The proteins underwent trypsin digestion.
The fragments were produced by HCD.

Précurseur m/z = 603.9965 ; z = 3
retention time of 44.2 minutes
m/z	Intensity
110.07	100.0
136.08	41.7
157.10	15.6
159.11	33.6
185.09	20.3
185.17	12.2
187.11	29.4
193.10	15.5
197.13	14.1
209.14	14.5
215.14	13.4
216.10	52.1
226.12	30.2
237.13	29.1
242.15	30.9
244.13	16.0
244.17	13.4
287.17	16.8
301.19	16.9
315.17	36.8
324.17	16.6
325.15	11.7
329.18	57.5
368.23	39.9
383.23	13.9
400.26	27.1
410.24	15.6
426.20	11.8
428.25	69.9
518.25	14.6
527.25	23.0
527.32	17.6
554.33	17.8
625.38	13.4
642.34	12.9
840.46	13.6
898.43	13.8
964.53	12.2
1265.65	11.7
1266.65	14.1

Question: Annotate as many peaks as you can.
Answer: {"y3": 368.23, "y5": 554.33, "y8": 840.46, "y13^2+": 642.34, "b2": 187.11, "b3": 244.13, "b4": 315.17, "b5": 428.25, "b6": 527.32, "y13-H2O": 1265.65, "y13-NH3": 1266.65, "b3-H2O": 226.12, "b5-H2O": 410.24, "a2": 159.11, "a4": 287.17, "a5": 400.26, "internal-PS-CO": 157.10, "internal-PS": 185.09, "internal-VP": 197.13, "internal-VH-CO": 209.14, "internal-TN": 216.10, "internal-VH": 237.13, "internal-GAL": 242.15, "internal-SVH": 324.17, "internal-SGAL": 329.18, "Imm-H": 110.07}

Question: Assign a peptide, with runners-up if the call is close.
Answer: VSGALVPSGTTNTASVHVL
Probability: 0.99

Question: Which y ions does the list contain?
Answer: y3, y5, y8 and y13.

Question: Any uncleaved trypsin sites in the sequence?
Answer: There are none.

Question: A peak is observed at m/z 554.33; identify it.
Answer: m/z 554.33 = y5; the last 5 residues (SVHVL), charge 1+.